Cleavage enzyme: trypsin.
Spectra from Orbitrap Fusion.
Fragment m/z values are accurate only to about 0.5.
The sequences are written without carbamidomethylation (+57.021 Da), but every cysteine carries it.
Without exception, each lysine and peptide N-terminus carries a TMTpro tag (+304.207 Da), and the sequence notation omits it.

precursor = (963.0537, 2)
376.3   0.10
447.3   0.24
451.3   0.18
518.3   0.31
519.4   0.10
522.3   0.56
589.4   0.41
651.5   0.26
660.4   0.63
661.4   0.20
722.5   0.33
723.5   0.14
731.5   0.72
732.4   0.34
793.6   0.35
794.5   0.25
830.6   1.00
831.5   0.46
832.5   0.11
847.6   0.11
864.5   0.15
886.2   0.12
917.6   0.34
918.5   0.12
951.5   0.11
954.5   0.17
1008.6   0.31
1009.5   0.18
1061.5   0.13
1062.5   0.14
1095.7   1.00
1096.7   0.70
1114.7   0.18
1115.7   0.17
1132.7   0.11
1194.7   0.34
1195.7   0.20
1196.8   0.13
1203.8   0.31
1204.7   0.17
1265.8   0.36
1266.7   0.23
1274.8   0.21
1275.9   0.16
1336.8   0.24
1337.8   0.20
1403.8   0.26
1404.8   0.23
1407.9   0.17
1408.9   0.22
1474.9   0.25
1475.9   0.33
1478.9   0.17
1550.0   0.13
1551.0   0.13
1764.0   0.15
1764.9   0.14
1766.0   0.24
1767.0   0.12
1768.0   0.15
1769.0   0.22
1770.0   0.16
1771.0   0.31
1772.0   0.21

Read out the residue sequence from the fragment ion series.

The precursor at m/z 963.0537 with charge 2+ has a neutral mass of 1924.093 Da.

y ladder as read from the C-terminus, with water plus a proton (19.018) as the base:
y1 451.3: +432.3 = K(+304.21)
y2 522.3: +71.0 = A
y3 651.5: +129.2 = E
y4 722.5: +71.0 = A
y5 793.6: +71.1 = A
y6 864.5: +70.9 = A
y7 951.5: +87.0 = S
y8 1008.6: +57.1 = G
y9 1095.7: +87.1 = S
y10 1194.7: +99.0 = V
y11 1265.8: +71.1 = A
y12 1336.8: +71.0 = A
y13 1407.9: +71.1 = A
y14 1478.9: +71.0 = A
y15 1550.0: +71.1 = A
From: last y ion; to: whole peptide (MH+); difference: 375.1 = A with the terminal +304.21

b series, read from the N-terminus, starting from a proton (1.007):
b1 376.3: +375.3 = A with the terminal +304.21
b2 447.3: +71.0 = A
b3 518.3: +71.0 = A
b4 589.4: +71.1 = A
b5 660.4: +71.0 = A
b6 731.5: +71.1 = A
b7 830.6: +99.1 = V
b8 917.6: +87.0 = S
b? 1132.7: +215.1 = a gap that could be N + T, or Q + S
b? 1203.8: +71.1 = A
b? 1274.8: +71.0 = A
b? 1403.8: +129.0 = E
b? 1474.9: +71.1 = A
Last b ion to whole peptide (MH+, less water): 432.2 = K(+304.21)

Sequence matched: AAAAAAVSGSAAAEAK (theoretical mass 1924.087 Da).

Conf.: very strong, 99%
Fragment annotation:
ion	m/z
y9	1095.7
b7	830.6
b6	731.5
y9 13C	1096.7
b5	660.4
y2	522.3
b7 13C	831.5
b4	589.4
y11	1265.8
y5	793.6
b6 13C	732.4
b8	917.6
y10	1194.7
y4	722.5
b3	518.3
b12	1203.8
y8	1008.6
y3	651.5
b14	1403.8
b15	1474.9
b2	447.3
y12	1336.8
b14 13C	1404.8
y11 13C	1266.7
b13	1274.8
b5 13C	661.4
y12 13C	1337.8
y10 13C	1195.7
b11-H2O	1114.7
y1	451.3
y8 13C	1009.5
y13	1407.9
b12 13C	1204.7
y14	1478.9
b13 13C	1275.9
y6	864.5
y4 13C	723.5
y15 13C	1551.0
y15	1550.0
b8 13C	918.5
y6-NH3	847.6
y7	951.5
b11	1132.7
b1	376.3
b3 13C	519.4